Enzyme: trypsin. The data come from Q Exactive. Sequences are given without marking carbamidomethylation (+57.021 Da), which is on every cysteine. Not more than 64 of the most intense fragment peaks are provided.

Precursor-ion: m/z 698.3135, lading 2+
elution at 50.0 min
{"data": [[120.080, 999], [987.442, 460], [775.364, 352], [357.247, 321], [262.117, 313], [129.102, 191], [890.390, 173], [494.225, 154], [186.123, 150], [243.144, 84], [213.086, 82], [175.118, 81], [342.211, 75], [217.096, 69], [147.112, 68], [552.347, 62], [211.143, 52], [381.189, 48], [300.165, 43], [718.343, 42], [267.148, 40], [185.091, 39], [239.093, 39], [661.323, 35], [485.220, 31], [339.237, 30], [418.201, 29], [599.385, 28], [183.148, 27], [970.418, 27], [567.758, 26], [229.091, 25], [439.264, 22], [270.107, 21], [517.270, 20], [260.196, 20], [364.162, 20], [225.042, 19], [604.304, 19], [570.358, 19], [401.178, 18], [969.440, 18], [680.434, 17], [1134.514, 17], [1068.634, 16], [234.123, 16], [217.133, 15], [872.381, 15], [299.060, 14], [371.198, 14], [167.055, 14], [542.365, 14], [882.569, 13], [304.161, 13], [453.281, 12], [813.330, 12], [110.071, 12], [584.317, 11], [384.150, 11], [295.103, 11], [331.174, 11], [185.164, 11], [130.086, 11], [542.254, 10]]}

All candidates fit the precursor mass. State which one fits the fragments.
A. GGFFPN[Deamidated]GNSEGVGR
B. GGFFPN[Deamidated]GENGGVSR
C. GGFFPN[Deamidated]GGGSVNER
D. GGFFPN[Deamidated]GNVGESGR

Candidate C: GGFFPN[Deamidated]GGGSVNER.

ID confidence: 99%
Fragment assignments:
imm. F: 120.080
y1: 175.118
int PN[Deamidated]-CO: 185.091
int PN[Deamidated]: 213.086
a3: 234.123
b3: 262.117
int PN[Deamidated]G: 270.107
y2: 304.161
int PN[Deamidated]GGG: 384.150
y3-NH3: 401.178
y3: 418.201
y10-H2O^2+: 485.220
y10^2+: 494.225
y4: 517.270
y11^2+: 567.758
y5: 604.304
y6: 661.323
y7: 718.343
y8: 775.364
y9-H2O: 872.381
y9: 890.390
y10-H2O: 969.440
y10-NH3: 970.418
y10: 987.442
y11: 1134.514